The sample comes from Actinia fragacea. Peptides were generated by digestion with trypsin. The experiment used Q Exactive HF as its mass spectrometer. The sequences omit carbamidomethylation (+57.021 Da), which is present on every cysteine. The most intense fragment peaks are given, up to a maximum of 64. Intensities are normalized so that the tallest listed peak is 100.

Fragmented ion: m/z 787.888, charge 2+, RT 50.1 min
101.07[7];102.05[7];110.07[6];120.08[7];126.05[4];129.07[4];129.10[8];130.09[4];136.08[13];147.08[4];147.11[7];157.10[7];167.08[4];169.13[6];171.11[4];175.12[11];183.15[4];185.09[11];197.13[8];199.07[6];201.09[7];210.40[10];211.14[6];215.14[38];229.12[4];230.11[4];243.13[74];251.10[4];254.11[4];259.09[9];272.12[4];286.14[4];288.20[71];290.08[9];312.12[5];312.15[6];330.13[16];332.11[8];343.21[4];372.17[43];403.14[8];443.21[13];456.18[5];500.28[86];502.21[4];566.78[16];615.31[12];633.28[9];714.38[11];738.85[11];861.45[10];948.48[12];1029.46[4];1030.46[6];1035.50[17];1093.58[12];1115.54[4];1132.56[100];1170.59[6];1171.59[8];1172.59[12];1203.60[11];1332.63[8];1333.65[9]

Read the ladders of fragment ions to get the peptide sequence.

Precursor: m/z 787.888; charge: 2+; neutral mass: 1573.761 Da.

Here is the y series, read from the C-terminus and starting from water plus a proton (19.018):
y1 175.12: +156.10 = R
y2 288.20: +113.08 = L/I
y4 500.28: +212.08 = possibly D + P (order not shown)
y5 615.31: +115.03 = D
y6 714.38: +99.07 = V
y7 861.45: +147.07 = F
y8 948.48: +87.03 = S
y9 1035.50: +87.02 = S
y10 1132.56: +97.06 = P
y11 1203.60: +71.04 = A
y12 1332.63: +129.03 = E
Whole peptide (MH+) minus the last y ion: 242.14 = possibly E + L/I, or K + N (order not shown)

We read the b series from the N-terminus, starting from a proton (1.007):
b2 243.13: +242.12 = possibly E + L/I, or K + N (order not shown)
b3 372.17: +129.04 = E
b4 443.21: +71.04 = A

Partial sequence: [242.12 Da]EAPSSFVD[212.08 Da]LR. L is written for L/I.

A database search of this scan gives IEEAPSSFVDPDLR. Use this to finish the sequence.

242.12 Da is IE, whose residues add up to 242.127.
212.08 Da is PD, whose residues add up to 212.080.
Total: 1573.762 Da calculated, 1573.761 Da from the precursor.

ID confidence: 99%
Peaks accounted for:
| m/z | ion |
|---|---|
| 175.12 | y1 |
| 288.20 | y2 |
| 500.28 | y4 |
| 615.31 | y5 |
| 714.38 | y6 |
| 861.45 | y7 |
| 948.48 | y8 |
| 1035.50 | y9 |
| 1132.56 | y10 |
| 566.78 | y10^2 |
| 1203.60 | y11 |
| 1332.63 | y12 |
| 243.13 | b2 |
| 372.17 | b3 |
| 443.21 | b4 |
| 215.14 | a2 |
| 157.10 | internal PS-CO |
| 167.08 | internal PS-H2O |
| 185.09 | internal PS |
| 201.09 | internal EA |
| 229.12 | internal DL |
| 254.11 | internal PSS-H2O |
| 259.09 | internal EE |
| 272.12 | internal PSS |
| 312.12 | internal EEA-H2O |
| 312.15 | internal VDP |
| 330.13 | internal EEA |
| 633.28 | internal PSSFVD |
| 102.05 | E immonium |
| 120.08 | F immonium |